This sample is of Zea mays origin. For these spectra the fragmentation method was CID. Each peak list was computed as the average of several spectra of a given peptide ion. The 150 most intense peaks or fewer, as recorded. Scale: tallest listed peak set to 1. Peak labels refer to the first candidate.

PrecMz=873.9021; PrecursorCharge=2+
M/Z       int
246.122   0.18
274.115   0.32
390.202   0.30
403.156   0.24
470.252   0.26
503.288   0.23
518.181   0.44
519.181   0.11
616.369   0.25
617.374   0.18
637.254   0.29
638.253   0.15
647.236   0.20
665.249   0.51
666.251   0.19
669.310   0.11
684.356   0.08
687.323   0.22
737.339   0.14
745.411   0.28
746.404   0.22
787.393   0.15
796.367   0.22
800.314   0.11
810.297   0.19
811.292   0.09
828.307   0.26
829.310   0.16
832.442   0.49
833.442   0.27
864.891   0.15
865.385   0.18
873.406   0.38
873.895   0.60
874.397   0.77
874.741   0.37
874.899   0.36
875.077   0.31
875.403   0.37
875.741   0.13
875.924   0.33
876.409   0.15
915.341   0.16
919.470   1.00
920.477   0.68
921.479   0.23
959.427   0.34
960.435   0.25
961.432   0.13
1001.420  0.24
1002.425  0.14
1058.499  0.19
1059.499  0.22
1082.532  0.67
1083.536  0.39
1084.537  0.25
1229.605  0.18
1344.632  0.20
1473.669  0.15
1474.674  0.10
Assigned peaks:
390.202	y3 +NTR
503.288	y4 +L
616.369	y5 +L
745.411	y6 +E
832.442	y7 +S
919.470	y8 +S
1082.532	y9 +Y
1229.605	y10 +F
1344.632	y11 +D
1473.669	y12 +E
737.339	y12++
274.115	b2 +SW
403.156	b3 +E
518.181	b4 +D
665.249	b5 +F
828.307	b6 +Y
915.341	b7 +S
647.236	b5-H2O
810.297	b6-H2O
246.122	a2
637.254	a5
800.314	a6
864.891	precursor-H2O++
865.385	precursor-NH3++
873.895	precursor++
470.252	internal ELLN
519.181	b4 isotope
617.374	y5 isotope
638.253	a5 isotope
666.251	b5 isotope
746.404	y6 isotope
811.292	b6-H2O isotope
829.310	b6 isotope
833.442	y7 isotope
874.397	precursor++ isotope
874.899	precursor++ 2nd isotope
875.403	precursor++ 3rd isotope
920.477	y8 isotope
921.479	y8 2nd isotope
1083.536	y9 isotope
1084.537	y9 2nd isotope
1474.674	y12 isotope
ID: SWEDFYSSELLNTR
P(correct): 99%
PTMs: none
Calculated mass: 1745.7897 Da
Matched intensity: 76%
Bonds covered: 10 of 13